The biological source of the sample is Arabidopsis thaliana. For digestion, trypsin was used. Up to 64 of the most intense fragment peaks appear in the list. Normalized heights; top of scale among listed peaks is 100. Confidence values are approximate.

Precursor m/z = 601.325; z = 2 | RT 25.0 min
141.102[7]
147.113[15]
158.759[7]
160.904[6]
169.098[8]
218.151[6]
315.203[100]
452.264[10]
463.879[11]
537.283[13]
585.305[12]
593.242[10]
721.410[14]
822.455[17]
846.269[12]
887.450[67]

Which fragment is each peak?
{"147.113": "y1+ +K", "218.151": "y2+ +A", "315.203": "y3+ +P", "452.264": "y4+ +H", "721.410": "y7+ +ATP", "822.455": "y8+ +T", "537.283": "y11++ +GGH", "887.450": "b9+", "169.098": "b2-NH3+"}

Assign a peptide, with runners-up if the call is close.
KGGHTATPHPAK - 0.99

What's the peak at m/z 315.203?
The signal at m/z 315.203 is annotated y3+: the last 3 residues (PAK), charge 1+.